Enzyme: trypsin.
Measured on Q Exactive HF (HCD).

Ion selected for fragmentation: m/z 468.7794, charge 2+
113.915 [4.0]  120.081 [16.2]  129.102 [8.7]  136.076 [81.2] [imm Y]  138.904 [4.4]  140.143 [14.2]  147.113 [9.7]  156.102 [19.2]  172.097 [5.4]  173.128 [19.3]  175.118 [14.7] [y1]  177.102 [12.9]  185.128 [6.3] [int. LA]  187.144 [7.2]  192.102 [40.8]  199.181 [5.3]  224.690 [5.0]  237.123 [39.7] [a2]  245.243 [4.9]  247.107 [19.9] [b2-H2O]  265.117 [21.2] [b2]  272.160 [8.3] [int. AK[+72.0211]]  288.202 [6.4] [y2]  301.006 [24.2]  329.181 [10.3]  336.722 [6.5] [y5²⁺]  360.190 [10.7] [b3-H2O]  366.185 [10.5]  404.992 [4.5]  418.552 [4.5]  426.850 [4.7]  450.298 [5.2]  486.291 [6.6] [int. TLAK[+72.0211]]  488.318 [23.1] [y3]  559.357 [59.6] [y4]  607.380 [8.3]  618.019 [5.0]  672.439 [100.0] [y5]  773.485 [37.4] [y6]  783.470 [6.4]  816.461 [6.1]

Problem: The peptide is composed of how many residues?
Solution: 7 amino acid residues.

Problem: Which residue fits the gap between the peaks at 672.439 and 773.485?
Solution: They sit 101.046 apart, and that matches threonine (T) (residue mass 101.048).

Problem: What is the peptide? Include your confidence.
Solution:
  YTLAK[+72.0211]IR, 0.90

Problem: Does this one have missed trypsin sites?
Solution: No site was missed.